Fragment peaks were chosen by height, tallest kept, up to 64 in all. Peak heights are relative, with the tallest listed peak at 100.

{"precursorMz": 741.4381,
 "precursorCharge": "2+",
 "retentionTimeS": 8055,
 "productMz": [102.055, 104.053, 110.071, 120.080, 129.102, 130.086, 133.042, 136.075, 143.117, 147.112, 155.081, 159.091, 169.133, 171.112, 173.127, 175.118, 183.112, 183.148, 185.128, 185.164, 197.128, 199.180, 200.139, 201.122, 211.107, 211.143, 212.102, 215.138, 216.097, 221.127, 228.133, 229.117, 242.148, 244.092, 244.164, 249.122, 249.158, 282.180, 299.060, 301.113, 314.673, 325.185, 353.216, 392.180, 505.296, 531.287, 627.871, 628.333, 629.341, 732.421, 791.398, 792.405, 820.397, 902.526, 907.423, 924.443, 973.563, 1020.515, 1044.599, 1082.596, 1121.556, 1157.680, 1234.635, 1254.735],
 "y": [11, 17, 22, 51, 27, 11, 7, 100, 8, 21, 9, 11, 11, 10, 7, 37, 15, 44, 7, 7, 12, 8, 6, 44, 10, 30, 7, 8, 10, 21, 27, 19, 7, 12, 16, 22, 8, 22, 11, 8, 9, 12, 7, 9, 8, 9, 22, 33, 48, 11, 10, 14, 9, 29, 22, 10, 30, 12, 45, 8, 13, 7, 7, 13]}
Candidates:
1. LNPLAAGLNLSASLK (0.99)
Modified residues: none | Calculated monoisotopic mass: 1480.8613 Da | Precursor error: +0.2 ppm | Matched intensity: 28% | Source protein: Serine and arginine rich splicing factor 11 (SRSF11, A0A671VQ05) | Organism: Sparus aurata | Precursor neutral mass: 1480.862 Da | Stretches of unproven order: L1-N2, G7-L8, N9-L10, S11-L14
Identified fragments:
  1044.599 y11
  973.563 y10
  902.526 y9
  228.133 b2
  129.102 y1-H2O
  627.871 y13++
  282.180 internal PLA
  147.112 y1
  1254.735 y13
  325.185 b3
  732.421 y7
  130.086 y1-NH3
  211.107 b2-NH3
  505.296 y5
  1157.680 y12
  242.148 internal AGL
  353.216 internal PLAA
  200.139 a2

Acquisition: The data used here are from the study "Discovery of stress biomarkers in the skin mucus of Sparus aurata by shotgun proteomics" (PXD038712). Species sampled: Sparus aurata. Recorded for this sample: material: skin mucus; treatment: hypoxia. The protease used was trypsin. Data were collected on Q Exactive.